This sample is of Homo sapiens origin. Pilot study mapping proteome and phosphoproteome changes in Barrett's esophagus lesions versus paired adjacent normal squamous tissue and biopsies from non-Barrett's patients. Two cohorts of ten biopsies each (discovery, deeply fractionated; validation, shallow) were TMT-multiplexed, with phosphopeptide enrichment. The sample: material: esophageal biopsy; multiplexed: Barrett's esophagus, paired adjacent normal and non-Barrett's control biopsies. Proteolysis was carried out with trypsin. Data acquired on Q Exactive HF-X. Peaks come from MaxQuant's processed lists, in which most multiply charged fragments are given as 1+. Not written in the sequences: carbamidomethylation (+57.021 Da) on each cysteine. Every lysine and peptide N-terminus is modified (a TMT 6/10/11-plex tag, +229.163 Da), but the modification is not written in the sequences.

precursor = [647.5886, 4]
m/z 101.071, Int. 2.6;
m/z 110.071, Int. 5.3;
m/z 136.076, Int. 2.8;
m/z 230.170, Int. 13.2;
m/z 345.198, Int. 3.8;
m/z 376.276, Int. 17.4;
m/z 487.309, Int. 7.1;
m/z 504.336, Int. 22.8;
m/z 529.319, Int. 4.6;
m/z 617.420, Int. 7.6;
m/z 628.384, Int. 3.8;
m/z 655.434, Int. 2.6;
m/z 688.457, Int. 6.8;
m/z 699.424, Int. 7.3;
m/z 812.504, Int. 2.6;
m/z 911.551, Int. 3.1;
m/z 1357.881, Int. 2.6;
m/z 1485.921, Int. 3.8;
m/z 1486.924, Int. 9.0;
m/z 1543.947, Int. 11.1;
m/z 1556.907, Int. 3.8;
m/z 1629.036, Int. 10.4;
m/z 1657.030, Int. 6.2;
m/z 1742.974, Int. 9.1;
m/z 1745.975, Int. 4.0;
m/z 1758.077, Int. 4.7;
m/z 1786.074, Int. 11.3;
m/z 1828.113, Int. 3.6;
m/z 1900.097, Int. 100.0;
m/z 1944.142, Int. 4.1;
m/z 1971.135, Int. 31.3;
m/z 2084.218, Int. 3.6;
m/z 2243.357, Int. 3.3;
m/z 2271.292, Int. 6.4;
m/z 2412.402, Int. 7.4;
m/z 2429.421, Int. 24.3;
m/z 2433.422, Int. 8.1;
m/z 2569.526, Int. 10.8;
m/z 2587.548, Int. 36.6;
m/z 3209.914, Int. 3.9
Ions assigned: 529.319 [b3 +LGE]; 628.384 [b4 +V]; 699.424 [b5 +A]; 812.504 [b6 +L]; 101.071 [immonium Q]; 110.071 [immonium H]; 136.076 [immonium Y]; 230.170 [whole tag]
Proposed peptide: LGEVALLQGNHQIVEMCYQR, probability 0.60